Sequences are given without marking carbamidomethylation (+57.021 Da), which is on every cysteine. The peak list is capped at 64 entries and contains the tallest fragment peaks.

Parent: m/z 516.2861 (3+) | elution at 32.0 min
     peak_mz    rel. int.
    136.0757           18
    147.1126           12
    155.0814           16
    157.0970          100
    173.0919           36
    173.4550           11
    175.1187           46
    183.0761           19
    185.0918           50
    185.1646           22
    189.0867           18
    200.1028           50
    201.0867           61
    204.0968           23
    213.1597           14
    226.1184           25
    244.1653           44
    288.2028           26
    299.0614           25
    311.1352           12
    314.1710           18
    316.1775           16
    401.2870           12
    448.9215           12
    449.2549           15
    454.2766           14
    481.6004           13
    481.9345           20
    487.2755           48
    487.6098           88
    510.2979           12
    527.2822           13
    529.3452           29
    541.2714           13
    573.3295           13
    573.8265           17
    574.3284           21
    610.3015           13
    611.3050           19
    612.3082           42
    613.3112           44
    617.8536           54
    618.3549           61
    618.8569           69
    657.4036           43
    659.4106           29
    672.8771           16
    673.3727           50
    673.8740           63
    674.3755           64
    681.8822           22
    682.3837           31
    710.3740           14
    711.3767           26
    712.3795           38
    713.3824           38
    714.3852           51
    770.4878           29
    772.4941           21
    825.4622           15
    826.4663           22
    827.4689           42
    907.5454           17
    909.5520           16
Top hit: SPQAQQHLQQLLR (firm)
Mods: none
Formula: C66H111N23O20
Theoretical neutral mass: 1545.8376 Da
Bonds covered: 10 of 12
Protein: Iron-sulfur cluster assembly protein SufD (sufD, P77689)
Protein positions: 26-38
Taxon: Escherichia coli
Precursor neutral mass: 1545.836 Da
Peak assignments:
175.1187: y1 +R
288.2028: y2 +L
401.2870: y3 +L
529.3452: y4 +Q
657.4036: y5 +Q
770.4878: y6 +L
907.5454: y7 +H
454.2766: y7++
617.8536: y10++ +AQQ
681.8822: y11++ +Q
487.2755: y12+++ +P
185.0918: b2 +SP
573.8265: y9-NH3++
673.3727: y11-NH3++
157.0970: a2
574.3284: y9-NH3++ 13C
618.3549: y10++ 13C
618.8569: y10++ 13C2
673.8740: y11-NH3++ 13C
674.3755: y11-NH3++ 13C2
682.3837: y11++ 13C

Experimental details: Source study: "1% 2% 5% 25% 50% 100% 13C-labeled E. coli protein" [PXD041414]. Source organism: Escherichia coli. Cleaved with trypsin. Peptides were fragmented with HCD and the spectra were recorded on Orbitrap Fusion.